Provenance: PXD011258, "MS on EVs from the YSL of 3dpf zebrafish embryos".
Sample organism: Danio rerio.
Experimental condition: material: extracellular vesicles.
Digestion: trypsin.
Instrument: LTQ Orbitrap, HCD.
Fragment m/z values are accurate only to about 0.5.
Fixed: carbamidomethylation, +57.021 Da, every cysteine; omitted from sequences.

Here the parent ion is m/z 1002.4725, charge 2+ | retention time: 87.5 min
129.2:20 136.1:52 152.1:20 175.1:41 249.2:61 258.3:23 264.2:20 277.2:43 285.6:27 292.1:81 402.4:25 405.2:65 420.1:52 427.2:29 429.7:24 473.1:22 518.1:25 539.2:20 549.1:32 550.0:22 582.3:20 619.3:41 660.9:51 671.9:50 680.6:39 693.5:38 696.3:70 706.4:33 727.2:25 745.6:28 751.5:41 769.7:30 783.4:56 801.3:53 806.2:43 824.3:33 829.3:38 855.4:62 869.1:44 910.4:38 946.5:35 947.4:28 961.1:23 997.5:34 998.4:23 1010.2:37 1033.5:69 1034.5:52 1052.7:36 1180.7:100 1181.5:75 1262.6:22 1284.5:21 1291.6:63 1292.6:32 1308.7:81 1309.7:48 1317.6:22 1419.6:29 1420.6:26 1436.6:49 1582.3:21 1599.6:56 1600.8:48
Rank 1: IYQYQQFSYSFSSVEK
Probability correct: 0.99
Competing matches: -
Elemental formula: C94H130N20O29
Precursor mass error: -0.4 ppm
Share of listed intensity explained: 43%
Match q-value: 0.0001
Neutral mass: 2002.930 Da
Ion assignments: y_1-H2O (129.2), Y immonium (136.1), a_2 (249.2), b_2 (277.2), b_3 (405.2), y_5 (549.1), y_6 or b_5 (696.3), y_7 (783.4), b_6 (824.3), y_8 (946.5), y_9 (1033.5), y_9 M+1 (1034.5), y_10 (1180.7), y_10 M+1 (1181.5), y_11 (1308.7), y_11 M+1 (1309.7), y_12-NH3 (1419.6), y_12-NH3 M+1 (1420.6), y_12 (1436.6), y_13 (1599.6), y_13 M+1 (1600.8)